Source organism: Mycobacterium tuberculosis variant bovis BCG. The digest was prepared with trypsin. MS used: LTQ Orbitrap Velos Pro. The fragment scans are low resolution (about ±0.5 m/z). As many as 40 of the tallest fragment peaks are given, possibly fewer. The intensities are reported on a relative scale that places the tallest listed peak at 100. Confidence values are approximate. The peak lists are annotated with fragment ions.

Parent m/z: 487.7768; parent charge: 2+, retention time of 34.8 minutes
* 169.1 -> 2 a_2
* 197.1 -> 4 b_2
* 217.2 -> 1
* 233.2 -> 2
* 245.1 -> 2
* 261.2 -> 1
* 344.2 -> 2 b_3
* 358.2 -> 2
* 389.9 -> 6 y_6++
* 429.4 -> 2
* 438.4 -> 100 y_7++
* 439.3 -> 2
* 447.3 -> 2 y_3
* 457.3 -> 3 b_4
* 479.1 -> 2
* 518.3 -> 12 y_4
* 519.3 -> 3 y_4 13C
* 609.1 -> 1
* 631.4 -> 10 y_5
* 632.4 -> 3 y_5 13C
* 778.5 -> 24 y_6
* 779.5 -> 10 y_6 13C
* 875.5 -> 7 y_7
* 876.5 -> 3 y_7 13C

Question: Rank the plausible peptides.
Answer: VPFLANWK [secure]

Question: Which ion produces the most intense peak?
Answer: Peak m/z 438.4 -> y_7++: the last 7 residues (PFLANWK), charge 2+.

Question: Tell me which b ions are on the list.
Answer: b2, b3 and b4.